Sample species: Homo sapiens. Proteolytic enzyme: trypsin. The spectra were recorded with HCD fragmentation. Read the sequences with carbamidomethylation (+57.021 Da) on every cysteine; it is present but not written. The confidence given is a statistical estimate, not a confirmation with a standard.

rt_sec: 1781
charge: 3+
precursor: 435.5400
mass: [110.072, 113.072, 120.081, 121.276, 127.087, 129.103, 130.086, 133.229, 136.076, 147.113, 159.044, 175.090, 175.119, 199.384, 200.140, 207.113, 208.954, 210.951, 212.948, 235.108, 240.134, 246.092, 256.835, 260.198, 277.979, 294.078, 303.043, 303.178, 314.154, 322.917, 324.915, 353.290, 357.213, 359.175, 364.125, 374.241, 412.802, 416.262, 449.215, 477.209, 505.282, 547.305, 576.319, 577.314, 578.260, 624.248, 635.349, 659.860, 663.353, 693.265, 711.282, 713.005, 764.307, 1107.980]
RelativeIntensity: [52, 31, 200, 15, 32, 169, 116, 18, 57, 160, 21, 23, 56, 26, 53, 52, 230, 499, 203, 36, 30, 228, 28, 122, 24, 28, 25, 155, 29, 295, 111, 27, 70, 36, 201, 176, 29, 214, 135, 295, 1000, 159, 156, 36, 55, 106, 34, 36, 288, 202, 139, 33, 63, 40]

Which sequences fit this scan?
EDHLM[+15.9949]SAMNIK, 99%

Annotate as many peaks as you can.
m/z 505.28: y4
m/z 477.21: b4-H2O
m/z 663.35: y6
m/z 246.09: int(MN)
m/z 364.13: b3-H2O
m/z 374.24: y3
m/z 129.10: y1-H2O
m/z 147.11: y1
m/z 576.32: y5
m/z 711.28: b6-H2O
m/z 260.20: y2
m/z 130.09: y1-NH3
m/z 624.25: b5-H2O
m/z 357.21: y3-NH3
m/z 578.26: b5-CH4SO
m/z 110.07: Imm-H
m/z 359.18: int(MNI)

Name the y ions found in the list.
y1, y2, y3, y4, y5 and y6.

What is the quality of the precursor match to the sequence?
The m/z should be 435.5373 in theory, so the error is +6.2 ppm.

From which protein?
Polyhomeotic-like protein 2 (PHC2, Q8IXK0), residues 831 to 841 (shared; other genes: 1).